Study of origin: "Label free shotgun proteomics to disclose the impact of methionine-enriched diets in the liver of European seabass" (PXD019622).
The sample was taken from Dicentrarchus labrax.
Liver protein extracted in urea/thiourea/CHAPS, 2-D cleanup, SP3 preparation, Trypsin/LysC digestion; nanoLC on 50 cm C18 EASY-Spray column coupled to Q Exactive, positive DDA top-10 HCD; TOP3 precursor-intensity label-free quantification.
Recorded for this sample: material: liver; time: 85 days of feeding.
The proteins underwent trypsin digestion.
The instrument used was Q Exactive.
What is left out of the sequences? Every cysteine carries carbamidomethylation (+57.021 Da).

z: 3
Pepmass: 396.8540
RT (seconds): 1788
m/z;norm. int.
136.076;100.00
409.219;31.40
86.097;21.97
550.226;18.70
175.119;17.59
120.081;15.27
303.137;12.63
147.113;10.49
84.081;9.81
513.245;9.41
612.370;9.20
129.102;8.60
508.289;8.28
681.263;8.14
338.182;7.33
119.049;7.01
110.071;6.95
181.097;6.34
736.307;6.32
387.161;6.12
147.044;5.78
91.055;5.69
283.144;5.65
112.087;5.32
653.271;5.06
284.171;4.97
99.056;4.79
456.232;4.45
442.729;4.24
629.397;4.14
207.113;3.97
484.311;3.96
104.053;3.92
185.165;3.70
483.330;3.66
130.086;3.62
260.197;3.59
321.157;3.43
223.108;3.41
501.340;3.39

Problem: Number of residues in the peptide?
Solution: Number of residues: 9.

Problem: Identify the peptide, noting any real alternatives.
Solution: YDRDMVAYR
Estimated probability: 99%

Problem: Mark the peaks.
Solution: imm. M (104.05) | imm. R-NH3 (112.09) | imm. Y (136.08) | y1 (175.12) | y2-NH3 (321.16) | y2 (338.18) | int(DRD) (387.16) | y3 (409.22) | y4 (508.29) | y8²⁺ (513.25) | b4 (550.23) | a5 (653.27) | b5 (681.26)

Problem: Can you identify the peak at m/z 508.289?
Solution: That's y4 at m/z 508.289, in other words the last 4 residues (VAYR), charge 1+.